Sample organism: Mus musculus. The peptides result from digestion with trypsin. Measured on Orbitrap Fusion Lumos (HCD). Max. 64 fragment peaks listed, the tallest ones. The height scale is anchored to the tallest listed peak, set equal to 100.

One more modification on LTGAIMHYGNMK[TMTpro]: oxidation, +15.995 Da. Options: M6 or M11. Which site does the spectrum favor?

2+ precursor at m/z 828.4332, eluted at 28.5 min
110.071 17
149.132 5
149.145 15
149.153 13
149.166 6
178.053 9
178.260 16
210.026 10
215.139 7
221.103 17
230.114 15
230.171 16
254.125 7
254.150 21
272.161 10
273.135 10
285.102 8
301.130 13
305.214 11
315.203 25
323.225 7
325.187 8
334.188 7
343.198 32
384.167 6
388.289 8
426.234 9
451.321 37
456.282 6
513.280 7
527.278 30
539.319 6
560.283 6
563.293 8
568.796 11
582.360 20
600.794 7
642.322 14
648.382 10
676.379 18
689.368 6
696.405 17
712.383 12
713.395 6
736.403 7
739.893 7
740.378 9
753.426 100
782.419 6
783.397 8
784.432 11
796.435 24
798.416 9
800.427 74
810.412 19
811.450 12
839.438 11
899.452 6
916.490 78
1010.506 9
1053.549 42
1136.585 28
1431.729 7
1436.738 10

The peptide is LTGAIM[Oxidation]HYGNMK[TMTpro], with the modification on M6. The ion evidence from y4 at 753.426, y5 at 916.490 and y6 at 1053.549 matches a modified M6 and not a modification on M11.

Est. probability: 0.99
Peak labels:
  110.071 imm(H)
  215.139 b2
  230.114 internal-TGA
  254.150 b3-H2O
  272.161 b3
  273.135 internal-HY-CO
  285.102 internal-M[Oxidation]H
  301.130 internal-HY
  305.214 intact tag
  315.203 a4
  325.187 b4-H2O
  343.198 b4
  451.321 y1
  456.282 b5
  527.278 y6(2+)
  539.319 b6-CH4SO
  568.796 y7-CH4SO(2+)
  582.360 y2
  600.794 y7(2+)
  676.379 b7-CH4SO
  696.405 y3
  712.383 a7
  736.403 y4-NH3
  740.378 b7
  753.426 y4
  796.435 precursor-CH4SO(2+)
  839.438 b8-CH4SO
  916.490 y5
  1010.506 b10-CH4SO
  1053.549 y6
  1136.585 y7-CH4SO